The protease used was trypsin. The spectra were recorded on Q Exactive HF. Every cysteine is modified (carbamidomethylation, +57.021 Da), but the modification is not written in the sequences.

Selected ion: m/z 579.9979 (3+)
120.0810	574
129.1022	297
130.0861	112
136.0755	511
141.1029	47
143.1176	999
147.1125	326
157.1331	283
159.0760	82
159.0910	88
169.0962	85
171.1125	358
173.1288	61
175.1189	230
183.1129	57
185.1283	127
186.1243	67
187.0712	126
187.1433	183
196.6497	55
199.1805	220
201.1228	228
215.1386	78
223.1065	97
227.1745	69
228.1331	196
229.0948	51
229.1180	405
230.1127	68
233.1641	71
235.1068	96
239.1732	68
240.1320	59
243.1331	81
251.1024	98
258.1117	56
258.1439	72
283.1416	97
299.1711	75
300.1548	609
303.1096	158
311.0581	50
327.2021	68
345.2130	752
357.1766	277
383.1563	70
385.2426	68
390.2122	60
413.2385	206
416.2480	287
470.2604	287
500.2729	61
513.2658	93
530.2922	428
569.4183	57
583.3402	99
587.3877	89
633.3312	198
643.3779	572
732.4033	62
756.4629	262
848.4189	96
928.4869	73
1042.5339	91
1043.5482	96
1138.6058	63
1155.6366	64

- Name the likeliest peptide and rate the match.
  GIIDAILNGDILNAPTK, 99%

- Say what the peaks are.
  143.1176 a2+, 345.2130 y3+, 300.1548 internal IDA, 643.3779 y6+, 530.2922 y5+, 229.1180 internal ID, 171.1125 b2+, 147.1125 y1+, 129.1022 y1-H2O+, 416.2480 y4+, 470.2604 b5+, 157.1331 internal AI-CO, 756.4629 y7+, 201.1228 internal ID-CO, 199.1805 internal II-CO, 413.2385 internal IIDA, 228.1331 internal LN, 185.1283 internal AI, 187.0712 internal DA, 130.0861 y1-NH3+, 583.3402 b6+, 283.1416 internal NAP, 513.2658 y5-NH3+, 169.0962 internal AP, 159.0760 internal DA-CO, 299.1711 internal LNA, 227.1745 internal II, 327.2021 y3-H2O+, 1155.6366 y11+, 1138.6058 y11-NH3+, 141.1029 internal AP-CO

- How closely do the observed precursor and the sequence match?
  The theoretical m/z is 579.9964, which gives an error of +2.7 ppm.